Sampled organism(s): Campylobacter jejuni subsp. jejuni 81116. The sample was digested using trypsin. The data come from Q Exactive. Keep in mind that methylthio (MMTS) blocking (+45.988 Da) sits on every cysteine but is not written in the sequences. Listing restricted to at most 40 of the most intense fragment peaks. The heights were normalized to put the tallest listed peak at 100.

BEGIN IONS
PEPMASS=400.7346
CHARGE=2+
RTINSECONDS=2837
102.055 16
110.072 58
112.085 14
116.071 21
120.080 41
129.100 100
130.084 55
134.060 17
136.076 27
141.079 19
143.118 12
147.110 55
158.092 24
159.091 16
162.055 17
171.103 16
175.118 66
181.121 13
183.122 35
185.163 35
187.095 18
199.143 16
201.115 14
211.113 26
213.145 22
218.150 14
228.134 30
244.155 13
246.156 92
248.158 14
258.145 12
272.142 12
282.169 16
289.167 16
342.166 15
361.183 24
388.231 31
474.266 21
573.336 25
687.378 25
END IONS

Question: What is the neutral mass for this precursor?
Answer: A neutral mass of 799.455 Da follows from (m/z − 1.00728) × 2.

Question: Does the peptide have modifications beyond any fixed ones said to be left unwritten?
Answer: No reportable modification.

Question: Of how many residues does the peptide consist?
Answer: It contains 7 residues.

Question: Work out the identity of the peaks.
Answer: y2+ at 246.156; y1+ at 175.118; b2+ at 228.134; y6+ at 687.378; y5+ at 573.336; y3+ at 361.183; y1-NH3+ at 158.092; y4+ at 474.266

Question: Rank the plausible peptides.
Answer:
* LNVIDAR [very strong]